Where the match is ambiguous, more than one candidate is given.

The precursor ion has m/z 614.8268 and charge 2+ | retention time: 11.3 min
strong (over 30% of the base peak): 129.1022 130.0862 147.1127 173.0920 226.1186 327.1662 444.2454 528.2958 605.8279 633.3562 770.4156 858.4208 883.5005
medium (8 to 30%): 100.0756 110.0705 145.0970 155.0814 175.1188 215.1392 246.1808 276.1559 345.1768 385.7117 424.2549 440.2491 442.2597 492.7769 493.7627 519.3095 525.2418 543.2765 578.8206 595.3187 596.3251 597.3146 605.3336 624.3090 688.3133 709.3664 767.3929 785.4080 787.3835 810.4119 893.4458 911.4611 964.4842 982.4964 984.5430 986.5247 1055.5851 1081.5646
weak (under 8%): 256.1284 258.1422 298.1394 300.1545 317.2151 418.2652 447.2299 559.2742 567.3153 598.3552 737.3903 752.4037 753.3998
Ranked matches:
1. ELKAVEDPAEK | almost certain
Elemental formula: C53H89N13O20
Monoisotopic mass: 1227.6347 Da
Share of listed intensity explained: 40%
Bonds covered: 8 of 10
Source protein: Carboxyl transferase (Amuc_0201, B2UM96)
Protein positions: 447-457
Order not fixed by the main ion series: E1-L2, P8-A9
Ions assigned:
  129.1022 y1-H2O
  130.0862 y1-NH3
  147.1127 y1
  215.1392 a2
  258.1422 y2-H2O
  276.1559 y2
  298.1394 internal PAE
  300.1545 internal AVE
  424.2549 b4-H2O
  442.2597 b4
  444.2454 y4
  493.7627 y9^2+
  559.2742 y5
  605.8279 precursor-H2O^2+
  688.3133 y6
  767.3929 b7-H2O
  785.4080 b7
  787.3835 y7
  858.4208 y8
  986.5247 y9

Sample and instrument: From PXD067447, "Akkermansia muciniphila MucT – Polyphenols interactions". Origin (species): Akkermansia muciniphila ATCC BAA-835. Sample conditions: strain: MucT (ATCC BAA-835); material: cells; medium: basal medium; treatment: vehicle control; time: 21 h. The protein sample was treated with trypsin for digestion. Measured on Orbitrap Exploris 480 (HCD).